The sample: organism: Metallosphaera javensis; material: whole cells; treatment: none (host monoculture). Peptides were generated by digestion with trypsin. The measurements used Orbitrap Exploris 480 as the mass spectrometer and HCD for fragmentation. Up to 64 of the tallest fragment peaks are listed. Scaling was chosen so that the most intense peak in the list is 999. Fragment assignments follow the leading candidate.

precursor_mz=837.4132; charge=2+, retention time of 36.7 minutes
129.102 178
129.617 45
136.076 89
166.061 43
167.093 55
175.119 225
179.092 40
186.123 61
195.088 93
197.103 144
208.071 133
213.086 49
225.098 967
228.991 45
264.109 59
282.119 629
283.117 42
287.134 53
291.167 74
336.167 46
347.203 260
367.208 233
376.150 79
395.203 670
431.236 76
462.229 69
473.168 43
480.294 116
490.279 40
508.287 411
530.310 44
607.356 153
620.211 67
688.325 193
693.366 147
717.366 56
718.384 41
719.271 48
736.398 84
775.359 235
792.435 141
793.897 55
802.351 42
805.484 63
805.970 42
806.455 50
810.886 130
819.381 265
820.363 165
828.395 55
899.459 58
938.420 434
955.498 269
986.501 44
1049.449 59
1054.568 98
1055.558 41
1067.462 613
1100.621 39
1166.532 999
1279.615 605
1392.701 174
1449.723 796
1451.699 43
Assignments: y1 175.119; y3 347.203; y4 462.229; y6 688.325; y7 775.359; y8 938.420; y9 1067.462; y10 1166.532; y11 1279.615; y12 1392.701; y13 1449.723; y14++ 793.897; b2 225.098; b3 282.119; b4 395.203; b5 508.287; b6 607.356; b7 736.398; b8 899.459; b9 986.501; y9-H2O 1049.449; b3-H2O 264.109; b5-H2O 490.279; b7-H2O 718.384; a2 197.103; a4 367.208; a5 480.294; int. HG-CO 167.093; int. HG 195.088; imm(Y) 136.076
Match: SHGLIVEYSPEDATR, 99%
Formula: C72H112N20O26; Calculated mass: 1672.8057 Da; Mass error: +3.7 ppm; Intensity explained: 75%; Measured neutral mass: 1672.812 Da